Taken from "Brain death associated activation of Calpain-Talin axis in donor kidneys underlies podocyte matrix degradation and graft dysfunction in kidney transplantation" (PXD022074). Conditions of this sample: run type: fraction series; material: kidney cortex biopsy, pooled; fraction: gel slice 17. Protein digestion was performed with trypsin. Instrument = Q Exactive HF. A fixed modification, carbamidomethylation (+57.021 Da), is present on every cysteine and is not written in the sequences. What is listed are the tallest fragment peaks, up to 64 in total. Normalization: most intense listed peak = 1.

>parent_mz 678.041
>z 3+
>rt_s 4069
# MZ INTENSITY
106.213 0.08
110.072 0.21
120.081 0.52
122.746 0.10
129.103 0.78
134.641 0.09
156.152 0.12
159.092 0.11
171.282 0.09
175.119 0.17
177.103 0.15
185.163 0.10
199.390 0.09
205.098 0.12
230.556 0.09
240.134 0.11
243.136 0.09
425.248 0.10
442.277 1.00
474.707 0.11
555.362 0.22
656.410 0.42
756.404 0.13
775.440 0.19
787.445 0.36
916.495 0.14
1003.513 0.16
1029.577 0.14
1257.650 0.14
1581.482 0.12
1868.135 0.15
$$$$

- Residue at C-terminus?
  Arginine, i.e. R.

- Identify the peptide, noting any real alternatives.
  - GFITEKVPMLEMTLPGLR, probability 0.99

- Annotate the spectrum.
  y1 175.12
y4 442.28
y5 555.36
y6 656.41
y7 787.45
y8 916.50
y9 1029.58
b2 205.10
b7 775.44
y4-17 425.25
a2 177.10
internal LE 243.14
imm F 120.08

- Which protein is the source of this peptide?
  Sulfotransferase 1B1 (SULT1B1, O43704), residues 73 to 90.

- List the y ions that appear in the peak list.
  y1, y4, y5, y6, y7, y8 and y9.

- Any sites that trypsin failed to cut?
  1: after K6.